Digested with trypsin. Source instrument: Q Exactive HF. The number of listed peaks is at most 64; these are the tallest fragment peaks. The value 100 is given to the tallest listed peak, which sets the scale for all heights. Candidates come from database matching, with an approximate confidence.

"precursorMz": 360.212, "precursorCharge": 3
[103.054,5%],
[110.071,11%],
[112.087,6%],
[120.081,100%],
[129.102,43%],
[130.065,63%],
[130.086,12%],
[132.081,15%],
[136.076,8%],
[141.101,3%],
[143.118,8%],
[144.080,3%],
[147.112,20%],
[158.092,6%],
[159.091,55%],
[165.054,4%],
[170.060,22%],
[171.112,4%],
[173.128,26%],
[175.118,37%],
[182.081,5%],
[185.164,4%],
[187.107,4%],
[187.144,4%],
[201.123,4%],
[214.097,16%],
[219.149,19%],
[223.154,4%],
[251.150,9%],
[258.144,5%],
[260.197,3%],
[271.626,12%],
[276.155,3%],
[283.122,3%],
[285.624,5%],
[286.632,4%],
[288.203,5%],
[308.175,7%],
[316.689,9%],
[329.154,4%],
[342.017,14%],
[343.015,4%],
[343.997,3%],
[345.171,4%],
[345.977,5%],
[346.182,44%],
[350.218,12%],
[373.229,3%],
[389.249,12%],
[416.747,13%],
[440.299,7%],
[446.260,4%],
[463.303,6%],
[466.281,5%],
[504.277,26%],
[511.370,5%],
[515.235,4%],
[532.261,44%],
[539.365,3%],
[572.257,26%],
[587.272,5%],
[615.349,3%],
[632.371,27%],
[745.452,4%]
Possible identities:
1. FVSLKDTIR	0.99
Molecular formula: C49H83N13O14 | Theoretical neutral mass: 1077.6182 Da | Explained intensity: 33% | Cleavages seen: 8 of 8 | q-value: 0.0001 | Measured neutral mass: 1077.614 Da | Stretches of unproven order: none
Matched peaks: 112.087 -> R-17 immonium, 120.081 -> F immonium, 158.092 -> y1-17, 175.118 -> y1, 219.149 -> a2, 288.203 -> y2, 308.175 -> y5-17^2, 316.689 -> y5^2, 373.229 -> y6^2, 389.249 -> y3, 416.747 -> y7^2, 466.281 -> y8^2, 504.277 -> y4, 615.349 -> y5-17, 632.371 -> y5, 745.452 -> y6